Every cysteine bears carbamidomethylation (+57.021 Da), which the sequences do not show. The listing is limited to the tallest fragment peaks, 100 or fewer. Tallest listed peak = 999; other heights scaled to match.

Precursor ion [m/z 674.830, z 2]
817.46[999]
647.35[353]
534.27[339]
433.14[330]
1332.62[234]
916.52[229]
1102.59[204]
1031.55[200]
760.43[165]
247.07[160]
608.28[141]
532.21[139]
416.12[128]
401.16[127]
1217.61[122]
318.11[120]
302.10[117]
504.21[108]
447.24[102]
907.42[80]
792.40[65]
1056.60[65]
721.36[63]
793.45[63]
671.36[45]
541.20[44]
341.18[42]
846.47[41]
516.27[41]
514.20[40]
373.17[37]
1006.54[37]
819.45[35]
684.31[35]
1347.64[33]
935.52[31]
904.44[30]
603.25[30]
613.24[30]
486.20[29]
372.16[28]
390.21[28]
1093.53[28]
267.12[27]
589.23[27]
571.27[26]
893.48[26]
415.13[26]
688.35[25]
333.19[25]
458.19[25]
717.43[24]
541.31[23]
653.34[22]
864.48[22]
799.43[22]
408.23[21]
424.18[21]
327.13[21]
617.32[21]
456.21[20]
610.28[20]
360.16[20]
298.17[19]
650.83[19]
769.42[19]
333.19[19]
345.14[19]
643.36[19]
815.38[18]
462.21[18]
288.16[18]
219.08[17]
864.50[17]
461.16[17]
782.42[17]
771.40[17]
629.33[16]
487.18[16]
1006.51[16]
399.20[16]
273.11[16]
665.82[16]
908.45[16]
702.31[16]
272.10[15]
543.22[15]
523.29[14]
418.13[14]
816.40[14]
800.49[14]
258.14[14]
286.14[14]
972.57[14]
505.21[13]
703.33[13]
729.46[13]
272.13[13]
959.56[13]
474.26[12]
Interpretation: MDADVGLLSGGWK
Match confidence: 0.99
PTMs: none; Theoretical neutral mass: 1347.6493 Da; Bonds covered: 11 of 12; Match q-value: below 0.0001; Protein: Probable ATP-binding protein YbiT (CCNA_01050, A0A0H3C5C8); Residues: 155-167; Measured neutral mass: 1347.645 Da
Labelled peaks:
| m/z | ion |
|---|---|
| 219.08 | a2+ |
| 247.07 | b2+ |
| 258.14 | LSG internal |
| 272.13 | DVG internal |
| 302.10 | DAD internal |
| 318.11 | b3+ |
| 333.19 | y2+ |
| 390.21 | y3+ |
| 401.16 | DADV internal |
| 415.13 | b4-H2O+ |
| 433.14 | b4+ |
| 447.24 | y4+ |
| 504.21 | a5+ |
| 514.20 | b5-H2O+ |
| 532.21 | b5+ |
| 534.27 | y5+ |
| 589.23 | b6+ |
| 629.33 | y6-H2O+ |
| 647.35 | y6+ |
| 684.31 | b7-H2O+ |
| 702.31 | b7+ |
| 760.43 | y7+ |
| 817.46 | y8+ |
| 916.52 | y9+ |
| 1031.55 | y10+ |
| 1102.59 | y11+ |
| 1217.61 | y12+ |

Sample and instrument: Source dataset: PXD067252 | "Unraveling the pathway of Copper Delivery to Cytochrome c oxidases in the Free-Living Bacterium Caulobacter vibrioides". Material from Caulobacter vibrioides NA1000 was analysed. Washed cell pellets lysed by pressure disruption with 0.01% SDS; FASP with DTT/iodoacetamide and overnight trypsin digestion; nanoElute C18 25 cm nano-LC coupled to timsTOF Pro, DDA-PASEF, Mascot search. Sample details: strain: NA1000; material: whole cells. The digest was prepared with trypsin. Acquisition instrument: timsTOF Pro.